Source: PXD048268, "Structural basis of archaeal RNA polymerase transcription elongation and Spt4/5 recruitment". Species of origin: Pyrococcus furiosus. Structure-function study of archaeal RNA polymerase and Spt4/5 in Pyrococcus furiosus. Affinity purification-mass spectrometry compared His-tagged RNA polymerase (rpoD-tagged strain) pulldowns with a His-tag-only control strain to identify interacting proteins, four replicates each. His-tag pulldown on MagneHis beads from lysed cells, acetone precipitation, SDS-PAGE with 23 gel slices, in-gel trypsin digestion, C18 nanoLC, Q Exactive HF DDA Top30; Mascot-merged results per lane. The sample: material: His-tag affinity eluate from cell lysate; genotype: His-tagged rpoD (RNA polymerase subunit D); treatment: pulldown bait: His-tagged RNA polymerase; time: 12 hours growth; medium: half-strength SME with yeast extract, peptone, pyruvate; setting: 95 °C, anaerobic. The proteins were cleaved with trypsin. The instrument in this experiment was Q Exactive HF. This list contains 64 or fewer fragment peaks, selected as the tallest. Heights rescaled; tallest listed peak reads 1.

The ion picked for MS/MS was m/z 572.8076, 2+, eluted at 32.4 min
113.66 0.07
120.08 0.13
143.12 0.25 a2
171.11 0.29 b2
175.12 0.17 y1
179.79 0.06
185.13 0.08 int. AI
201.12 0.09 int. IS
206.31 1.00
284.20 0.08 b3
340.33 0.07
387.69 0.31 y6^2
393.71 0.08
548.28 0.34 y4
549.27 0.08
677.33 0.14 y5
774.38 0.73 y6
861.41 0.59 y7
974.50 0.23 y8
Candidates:
* VAISPEMIER: 99%
Molecular formula: C49H85N13O16S
Calculated monoisotopic mass: 1143.5958 Da
Matched intensity: 69%
Source protein: Small ribosomal subunit protein uS5 (rps5, Q8U017)